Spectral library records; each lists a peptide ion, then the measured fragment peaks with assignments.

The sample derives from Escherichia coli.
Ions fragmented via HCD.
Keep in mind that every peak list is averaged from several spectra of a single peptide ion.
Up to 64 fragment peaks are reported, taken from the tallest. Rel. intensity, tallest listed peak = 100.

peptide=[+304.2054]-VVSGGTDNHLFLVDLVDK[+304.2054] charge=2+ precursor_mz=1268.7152
110.072:15 imm. H
139.087:14
141.094:12
141.103:9
143.101:21
143.111:6
145.101:28
145.111:13
147.110:19
149.117:16
163.112:6
188.111:5
201.184:51
203.184:11
205.191:17
219.194:39
221.195:10
223.202:12
226.119:6
304.227:5
305.211:32 tag ion
376.286:13 a1
398.169:15
404.280:100 b1
451.318:83 y1
469.243:6
475.354:5 a2
480.213:6 internal DNHL
497.238:18
503.349:41 b2
566.344:24 y2
586.305:14 b9^2
590.380:11 b3
596.306:11
642.845:10 b10^2
665.409:7 y3
716.383:14 b11^2
772.920:10 b12^2
775.498:23
778.498:24 y4
879.972:13 b14^2
880.481:18 b14^2+i
893.530:17 y5
894.523:5 y5+i
920.502:21 b7
992.589:11 y6
1034.544:15 b8
1105.669:10 y7
1171.605:25 b9
1252.745:11 y8
1260.195:10 precursor-NH3^2
1284.685:15 b10
1365.825:4 y9
1431.753:12 b11
1544.832:12 b12
1616.909:7 y11
1643.879:10 b13
1758.940:14 b14
1759.915:12 b14+i
2034.053:6 y16
2086.061:10
2087.103:11
2134.131:5
2232.240:14
Match probability: 0.99

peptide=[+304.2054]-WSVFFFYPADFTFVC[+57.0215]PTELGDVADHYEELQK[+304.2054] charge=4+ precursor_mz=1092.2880
103.055:12
110.073:15 imm. H
133.044:16 imm. C(cam)
136.077:96 imm. Y
139.088:10
141.104:20 internal PA-CO
143.102:14
145.101:12
145.111:8
147.110:10
149.118:10
169.099:22 internal PA
181.098:9
201.185:31
203.185:10
205.192:11
219.152:9
219.195:28
221.130:11 internal FT-CO
221.196:7
223.203:10
235.109:10
249.126:15 internal FT
284.127:100 internal PAD
305.212:16 tag ion
310.142:8 internal PTE-H2O
328.155:11 internal PTE
346.143:12
359.141:8 internal C[+57.0215]PT
403.201:16
412.738:8
431.197:16 internal PADF
447.192:11 internal YPAD
451.319:30 y1
486.276:8
488.184:8 internal C[+57.0215]PTE
514.234:36
532.245:12 internal PADFT
560.311:11 b2-H2O
562.353:8 y2-NH3
578.326:16 b2
579.386:9 y2
613.293:9 internal PTELGD
659.387:13 b3-H2O
677.398:36 b3
692.464:12 y3
821.507:8 y4
824.467:49 b4
854.433:9 y12^2
943.547:8 a5
950.550:10 y5
971.537:56 b5
1074.553:30 y16^2
1090.607:11 a6
1113.618:12 y6
1118.606:73 b6
1154.569:18 y17^2
1250.676:16 y7
1253.676:13 a7
1278.145:8
1281.672:70 b7
1365.711:7 y8
1436.745:10 y9
1707.871:10 y12
Match probability: 0.99